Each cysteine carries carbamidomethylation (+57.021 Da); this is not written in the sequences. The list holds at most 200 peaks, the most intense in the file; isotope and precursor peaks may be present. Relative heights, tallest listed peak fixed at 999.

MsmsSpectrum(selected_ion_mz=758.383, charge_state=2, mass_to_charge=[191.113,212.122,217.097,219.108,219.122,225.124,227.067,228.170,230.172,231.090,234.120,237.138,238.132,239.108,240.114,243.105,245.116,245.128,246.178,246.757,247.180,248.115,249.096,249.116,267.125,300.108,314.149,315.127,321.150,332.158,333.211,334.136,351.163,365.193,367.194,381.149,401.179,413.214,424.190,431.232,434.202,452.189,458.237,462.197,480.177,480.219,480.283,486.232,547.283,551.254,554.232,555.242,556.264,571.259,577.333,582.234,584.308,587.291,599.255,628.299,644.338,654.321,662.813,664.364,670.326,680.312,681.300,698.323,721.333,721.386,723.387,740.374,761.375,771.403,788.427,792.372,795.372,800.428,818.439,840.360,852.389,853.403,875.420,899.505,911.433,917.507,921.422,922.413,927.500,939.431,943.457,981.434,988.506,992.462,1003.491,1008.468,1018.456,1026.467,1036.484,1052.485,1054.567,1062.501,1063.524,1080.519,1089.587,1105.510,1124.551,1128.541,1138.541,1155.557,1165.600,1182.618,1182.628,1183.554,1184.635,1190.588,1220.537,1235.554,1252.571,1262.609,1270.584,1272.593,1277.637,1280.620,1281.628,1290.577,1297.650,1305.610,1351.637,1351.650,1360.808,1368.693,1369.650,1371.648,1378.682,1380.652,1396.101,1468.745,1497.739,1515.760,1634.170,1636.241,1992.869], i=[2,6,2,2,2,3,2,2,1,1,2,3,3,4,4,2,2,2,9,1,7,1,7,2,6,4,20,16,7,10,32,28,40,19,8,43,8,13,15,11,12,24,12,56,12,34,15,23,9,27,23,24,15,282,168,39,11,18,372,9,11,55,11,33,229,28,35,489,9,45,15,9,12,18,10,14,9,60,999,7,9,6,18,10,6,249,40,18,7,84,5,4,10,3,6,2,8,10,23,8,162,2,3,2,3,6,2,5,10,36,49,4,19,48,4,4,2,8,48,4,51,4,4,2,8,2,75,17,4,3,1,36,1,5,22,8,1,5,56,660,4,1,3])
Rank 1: FADQHVPGSPFSVK (0.99)
Modifications: none
Calculated monoisotopic mass: 1514.7518 Da
Explained intensity: 85%
Backbone bonds with an ion: 13 of 13
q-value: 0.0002
From protein: Filamin-A (Flna, Q8BTM8)
Organism: Mus musculus
Stretches of unproven order: none
Annotated peaks: 228.170 = y2-H2O, 245.128 = internal PF, 246.178 = y2, 314.149 = internal SPF-H2O, 315.127 = internal ADQ, 332.158 = internal SPF, 333.211 = y3, 334.136 = b3, 365.193 = internal QHV, 381.149 = internal DQH, 434.202 = a4, 452.189 = internal ADQH, 462.197 = b4, 480.219 = internal DQHV, 480.283 = y4, 486.232 = internal PGSPF, 571.259 = a5, 577.333 = y5, 582.234 = b5-NH3, 599.255 = b5, 664.364 = y6, 670.326 = a6, 680.312 = b6-H2O, 681.300 = b6-NH3, 698.323 = b6, 721.386 = y7, 795.372 = b7, 800.428 = y8-H2O, 818.439 = y8, 911.433 = a9, 917.507 = y9, 921.422 = b9-H2O, 939.431 = b9, 1036.484 = b10, 1054.567 = y10, 1155.557 = a11, 1165.600 = y11-NH3, 1182.628 = y11, 1183.554 = b11, 1252.571 = b12-H2O, 1270.584 = b12, 1280.620 = y12-NH3, 1297.650 = y12, 1351.637 = b13-H2O, 1351.650 = y13-NH3, 1368.693 = y13, 1369.650 = b13, 1515.760 = precursor

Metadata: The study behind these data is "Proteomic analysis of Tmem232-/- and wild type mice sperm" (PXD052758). Sample: Mus musculus. Sample details: material: sperm from caudal epididymis; time: 8 weeks old; multiplexed genotypes: Tmem232 knockout and wild type. Enzymatic digestion was performed using trypsin. Data acquired on timsTOF Pro. Fragment peaks have been charge-reduced to 1+ wherever their charge could be determined.